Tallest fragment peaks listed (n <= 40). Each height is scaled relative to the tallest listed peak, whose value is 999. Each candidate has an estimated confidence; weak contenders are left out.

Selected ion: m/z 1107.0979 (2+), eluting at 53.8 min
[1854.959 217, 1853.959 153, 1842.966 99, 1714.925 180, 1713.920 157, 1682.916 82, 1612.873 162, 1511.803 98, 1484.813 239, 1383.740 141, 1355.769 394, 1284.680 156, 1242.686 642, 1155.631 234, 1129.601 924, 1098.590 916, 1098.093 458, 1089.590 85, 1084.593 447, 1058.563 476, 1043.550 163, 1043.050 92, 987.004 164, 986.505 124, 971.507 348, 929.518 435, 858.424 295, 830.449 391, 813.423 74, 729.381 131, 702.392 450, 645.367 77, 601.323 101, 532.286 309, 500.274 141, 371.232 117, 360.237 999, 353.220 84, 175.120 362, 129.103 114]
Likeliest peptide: KLEETQELLAEVQGLGDGKR (secure)
Monoisotopic mass: 2212.1699 Da; Precursor mass error: +5.1 ppm; Bond coverage: 17 of 19; Observed mass: 2212.181 Da; Residues whose order the peaks leave open: G16-D17, G18-K19
Peaks accounted for: y1 = 175.120, b3-H2O = 353.220, y3 = 360.237, b3 = 371.232, b4 = 500.274, y5 = 532.286, b5 = 601.323, y6 = 645.367, y7 = 702.392, b6 = 729.381, y8-NH3 = 813.423, y8 = 830.449, b7 = 858.424, y9 = 929.518, b8 = 971.507, y18^2 = 986.505, y18^2 13C = 987.004, y19^2 = 1043.050, y19^2 13C = 1043.550, y10 = 1058.563, b9 = 1084.593, prec-H2O^2 = 1098.093, prec-NH3^2 = 1098.590, y11 = 1129.601, b10 = 1155.631, y12 = 1242.686, b11 = 1284.680, y13 = 1355.769, b12 = 1383.740, y14 = 1484.813, b13 = 1511.803, y15 = 1612.873, y16 = 1713.920, y16 13C = 1714.925, y17 = 1842.966, b17 = 1853.959, b17 13C = 1854.959

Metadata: The sample was sourced from Homo sapiens. Peptides were generated by digestion with trypsin. The fragmentation method was HCD.